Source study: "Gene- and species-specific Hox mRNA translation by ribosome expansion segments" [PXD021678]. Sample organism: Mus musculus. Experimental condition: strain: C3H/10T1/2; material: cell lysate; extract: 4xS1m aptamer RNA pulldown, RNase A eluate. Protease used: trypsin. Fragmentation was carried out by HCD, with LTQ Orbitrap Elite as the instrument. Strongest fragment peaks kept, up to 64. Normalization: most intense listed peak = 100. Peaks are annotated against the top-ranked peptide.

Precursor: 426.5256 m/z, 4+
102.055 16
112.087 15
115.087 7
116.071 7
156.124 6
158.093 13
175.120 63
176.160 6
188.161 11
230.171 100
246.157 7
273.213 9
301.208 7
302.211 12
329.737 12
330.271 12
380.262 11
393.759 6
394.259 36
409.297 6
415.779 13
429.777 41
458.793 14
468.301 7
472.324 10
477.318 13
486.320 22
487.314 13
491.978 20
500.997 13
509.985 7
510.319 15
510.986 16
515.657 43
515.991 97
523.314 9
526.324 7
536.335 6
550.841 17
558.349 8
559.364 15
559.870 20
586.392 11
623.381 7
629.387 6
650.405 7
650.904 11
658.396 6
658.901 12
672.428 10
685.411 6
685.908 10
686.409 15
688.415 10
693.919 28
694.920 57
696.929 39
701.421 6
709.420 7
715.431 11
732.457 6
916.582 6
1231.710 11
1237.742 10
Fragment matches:
| m/z | ion |
|---|---|
| 175.120 | y1 |
| 246.157 | y2 |
| 302.211 | y3++ |
| 732.457 | y4 |
| 916.582 | y6 |
| 458.793 | y6++ |
| 523.314 | y7++ |
| 468.301 | y8+++ |
| 301.208 | b1 |
| 329.737 | b2++ |
| 394.259 | b3++ |
| 429.777 | b4++ |
| 486.320 | b5++ |
| 550.841 | b6++ |
| 158.093 | y1-NH3 |
| 586.392 | y3-NH3 |
| 715.431 | y4-NH3 |
| 477.318 | b5-H2O++ |
| 273.213 | a1 |
| 558.349 | internal K(tmt)EA |
| 102.055 | E immonium |
| 112.087 | R-NH3 immonium |
| 230.171 | tag ion |
Best match: (tmt)-AK(tmt)EALEK(tmt)AR (very strong)
PTMs: a TMT 6/10/11-plex tag on the N-terminus, a TMT 6/10/11-plex tag on K2 and a TMT 6/10/11-plex tag on K7; Elemental formula: C67[13C]12H138N17[15N]3O20; Theoretical neutral mass: 1702.0710 Da; Protein: Lupus La protein homolog (Ssb, P32067); Residues: 278-286; Organism: Mus musculus; Measured neutral mass: 1702.073 Da; Order not shown by the fragments: none